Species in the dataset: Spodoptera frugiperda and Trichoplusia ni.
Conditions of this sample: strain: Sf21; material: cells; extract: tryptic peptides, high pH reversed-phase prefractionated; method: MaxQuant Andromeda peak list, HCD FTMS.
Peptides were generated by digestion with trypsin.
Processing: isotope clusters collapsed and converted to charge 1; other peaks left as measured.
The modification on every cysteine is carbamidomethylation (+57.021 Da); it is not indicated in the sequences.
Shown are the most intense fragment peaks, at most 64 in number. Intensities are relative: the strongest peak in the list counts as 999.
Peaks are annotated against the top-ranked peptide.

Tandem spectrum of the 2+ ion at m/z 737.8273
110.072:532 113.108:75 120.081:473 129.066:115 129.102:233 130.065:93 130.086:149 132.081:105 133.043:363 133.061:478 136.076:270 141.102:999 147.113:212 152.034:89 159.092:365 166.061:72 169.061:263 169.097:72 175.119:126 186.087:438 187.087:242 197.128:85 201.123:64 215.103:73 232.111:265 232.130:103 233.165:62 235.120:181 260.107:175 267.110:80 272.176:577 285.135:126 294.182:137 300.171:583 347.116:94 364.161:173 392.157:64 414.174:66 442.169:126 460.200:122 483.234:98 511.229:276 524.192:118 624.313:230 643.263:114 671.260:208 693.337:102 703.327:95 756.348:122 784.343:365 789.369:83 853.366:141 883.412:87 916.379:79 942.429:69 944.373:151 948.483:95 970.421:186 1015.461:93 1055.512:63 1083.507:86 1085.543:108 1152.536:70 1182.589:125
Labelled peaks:
H immonium 110.072
F immonium 120.081
C(cam) immonium 133.043
y1 133.061
W immonium 159.092
y2-NH3 215.103
y2 232.130
a2 272.176
b2 300.171
int(PEH) 364.161
y3 392.157
int(EHF) 414.174
b3 460.200
int(PEHF) 511.229
int(CPEH) 524.192
int(PEHFI) 624.313
int(PEHFIC) 784.343
y6 789.369
a7 942.429
b7 970.421
y8 1015.461
a8 1055.512
b8 1083.507
Candidate peptides:
  IWCPEHFICVN | 0.90
Theoretical neutral mass: 1473.6533 Da
Error: -9.0 ppm
Matched intensity: 46%
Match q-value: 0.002
Measured neutral mass: 1473.640 Da
Peptide ends: one end was not made by the enzyme